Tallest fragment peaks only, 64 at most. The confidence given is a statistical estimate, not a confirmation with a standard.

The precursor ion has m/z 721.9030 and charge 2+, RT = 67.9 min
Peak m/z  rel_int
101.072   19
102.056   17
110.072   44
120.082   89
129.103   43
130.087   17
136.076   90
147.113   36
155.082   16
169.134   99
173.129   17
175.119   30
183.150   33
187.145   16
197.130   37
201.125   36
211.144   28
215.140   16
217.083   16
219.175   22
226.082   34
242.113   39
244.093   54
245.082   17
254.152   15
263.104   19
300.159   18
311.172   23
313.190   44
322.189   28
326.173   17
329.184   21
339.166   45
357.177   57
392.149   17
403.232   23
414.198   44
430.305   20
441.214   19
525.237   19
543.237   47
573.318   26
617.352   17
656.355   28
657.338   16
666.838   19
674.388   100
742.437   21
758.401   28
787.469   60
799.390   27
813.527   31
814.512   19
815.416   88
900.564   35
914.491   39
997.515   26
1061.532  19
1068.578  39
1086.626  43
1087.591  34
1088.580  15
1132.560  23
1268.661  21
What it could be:
- [Formyl]-QSLGELIGTLNAAK (confidence 0.90)
Calculated monoisotopic mass: 1441.7777 Da; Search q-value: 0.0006; Source protein: Triosephosphate isomerase (TPI1, P60174); Protein positions: 20-33; Taxon: Homo sapiens; Neutral mass: 1441.791 Da; Stretches of unproven order: Q1-S2, T9-L10, N11-A13
Peak assignments:
101.072: immonium Q
102.056: immonium E
129.103: y1-H2O
130.087: y1-NH3
147.113: y1
201.125: y2-NH3
226.082: b2-H2O
244.093: b2
300.159: int LGE
329.184: a3
339.166: b3-H2O
357.177: b3
403.232: y4
414.198: b4
525.237: b5-H2O
543.237: b5
617.352: y6
674.388: y7
787.469: y8
900.564: y9
1086.626: y11

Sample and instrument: Source organism: Homo sapiens. Experimental condition: material: kidney biopsy, formalin-fixed paraffin-embedded; clinical group: focal segmental glomerulosclerosis (children). Protease: trypsin. Peptides were fragmented with HCD and the spectra were recorded on Q Exactive HF.